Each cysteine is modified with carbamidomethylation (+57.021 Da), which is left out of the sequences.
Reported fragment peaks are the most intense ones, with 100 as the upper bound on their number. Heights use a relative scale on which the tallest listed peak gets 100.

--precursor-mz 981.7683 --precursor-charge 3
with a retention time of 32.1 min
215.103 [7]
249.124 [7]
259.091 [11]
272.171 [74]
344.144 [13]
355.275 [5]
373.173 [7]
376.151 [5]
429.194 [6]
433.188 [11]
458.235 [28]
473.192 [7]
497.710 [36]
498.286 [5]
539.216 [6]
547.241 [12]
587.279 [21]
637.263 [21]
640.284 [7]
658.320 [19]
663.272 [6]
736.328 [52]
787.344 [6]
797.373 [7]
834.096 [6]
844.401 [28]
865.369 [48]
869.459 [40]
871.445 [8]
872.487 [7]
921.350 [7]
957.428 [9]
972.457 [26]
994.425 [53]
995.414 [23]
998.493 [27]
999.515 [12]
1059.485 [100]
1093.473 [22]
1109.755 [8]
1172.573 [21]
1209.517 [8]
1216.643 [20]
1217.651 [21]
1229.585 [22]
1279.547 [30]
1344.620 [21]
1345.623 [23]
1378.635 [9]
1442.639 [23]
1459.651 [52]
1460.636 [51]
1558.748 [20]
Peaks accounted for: y2 (272.171); y4 (458.235); y5 (587.279); y6 (658.320); y7 (844.401); y8 (972.457); y9 (1059.485); y10 (1172.573); y11 (1229.585); internal-EVD (344.144); internal-EEVD (473.192)
What it could be:
- [Carbamyl]-M[Oxidation]YENFVEEVDAVDNGISQWAEGEPR - 90%
Theoretical neutral mass: 2942.2665 Da
Precursor mass error: +5.6 ppm
Intensity explained: 32%
Protein match: MYG1 exonuclease (MYG1, Q9HB07)
Protein's organism: Homo sapiens
Observed mass: 2942.283 Da
Order not fixed by the main ion series: M1-N14, G22-E23, P24-R25

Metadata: In terms of species, the sample is from Homo sapiens. Experimental condition: run type: fraction series; strain: MHCC97H; material: cells; health: hepatocellular carcinoma; method: Q Exactive, data-dependent LC-MS/MS; fraction: fraction 22. Fragmented by HCD.